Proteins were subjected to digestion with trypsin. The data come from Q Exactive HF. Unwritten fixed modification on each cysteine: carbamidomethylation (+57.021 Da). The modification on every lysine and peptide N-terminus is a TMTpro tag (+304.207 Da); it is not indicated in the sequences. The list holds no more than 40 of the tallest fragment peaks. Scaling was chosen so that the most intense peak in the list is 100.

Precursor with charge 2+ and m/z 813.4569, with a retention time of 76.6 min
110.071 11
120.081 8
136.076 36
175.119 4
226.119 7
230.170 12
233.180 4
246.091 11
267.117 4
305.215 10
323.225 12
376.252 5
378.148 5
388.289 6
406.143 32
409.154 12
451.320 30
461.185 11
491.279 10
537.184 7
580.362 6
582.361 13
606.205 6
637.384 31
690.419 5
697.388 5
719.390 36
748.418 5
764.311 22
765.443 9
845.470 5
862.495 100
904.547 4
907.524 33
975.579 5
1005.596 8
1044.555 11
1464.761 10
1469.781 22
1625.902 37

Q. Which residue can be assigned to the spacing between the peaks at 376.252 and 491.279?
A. Observed 115.027, residue mass 115.027, matched to aspartate (D).

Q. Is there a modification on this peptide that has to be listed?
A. No modification to report.

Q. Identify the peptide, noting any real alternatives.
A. ADLDPLDMK
Certainty: 99%
Alternatives: none in contention

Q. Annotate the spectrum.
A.
* 305.215 = whole tag
* 376.252 = b1
* 451.320 = y1
* 491.279 = b2
* 582.361 = y2
* 697.388 = y3
* 719.390 = b4
* 907.524 = y5
* 1044.555 = b7
* 1625.902 = p

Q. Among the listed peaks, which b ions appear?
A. b1, b2, b4 and b7.

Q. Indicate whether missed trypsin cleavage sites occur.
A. Missed sites: 0.

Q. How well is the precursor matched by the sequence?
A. Calculated m/z 813.4568 implies an error of +0.1 ppm.

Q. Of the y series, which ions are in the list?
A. y1, y2, y3 and y5.